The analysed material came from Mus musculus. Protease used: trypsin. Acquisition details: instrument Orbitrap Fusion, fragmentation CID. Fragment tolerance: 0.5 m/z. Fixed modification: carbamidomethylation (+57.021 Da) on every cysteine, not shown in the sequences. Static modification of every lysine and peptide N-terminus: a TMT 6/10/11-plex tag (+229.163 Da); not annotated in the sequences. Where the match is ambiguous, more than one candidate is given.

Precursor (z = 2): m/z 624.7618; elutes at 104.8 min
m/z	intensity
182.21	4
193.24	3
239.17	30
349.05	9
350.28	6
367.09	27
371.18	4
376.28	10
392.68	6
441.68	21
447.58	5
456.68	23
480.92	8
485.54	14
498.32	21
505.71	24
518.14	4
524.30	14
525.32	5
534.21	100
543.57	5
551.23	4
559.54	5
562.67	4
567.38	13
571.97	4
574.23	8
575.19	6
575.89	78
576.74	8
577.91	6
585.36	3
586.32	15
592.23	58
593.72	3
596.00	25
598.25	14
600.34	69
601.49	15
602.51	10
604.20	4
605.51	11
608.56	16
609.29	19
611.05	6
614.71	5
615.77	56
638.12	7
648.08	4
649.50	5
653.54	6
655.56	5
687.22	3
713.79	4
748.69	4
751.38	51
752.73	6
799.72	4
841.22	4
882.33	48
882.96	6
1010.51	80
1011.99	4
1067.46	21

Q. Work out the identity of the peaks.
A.
182.21	y1 +Y
239.17	y2 +G
367.09	y3 +Q
498.32	y4 +M
551.23	b3 +GPS[Phospho]
751.38	b5 +AE
882.33	b6 +M
1010.51	b7 +Q
1067.46	b8 +G
609.29	y5-H2O
524.30	b4-H3PO4
653.54	b5-H3PO4
575.89	prec-H3PO4^2
615.77	prec-H2O^2
525.32	b4-H3PO4 isotope

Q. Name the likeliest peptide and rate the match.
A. GPS[Phospho]AEMQGY, near certain, 99%

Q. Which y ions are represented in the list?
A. y1, y2, y3 and y4.

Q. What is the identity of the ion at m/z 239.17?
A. mz=239.17; ion=y2; description=the last 2 residues (GY), charge 1+

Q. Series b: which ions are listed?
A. b3, b5, b6, b7 and b8.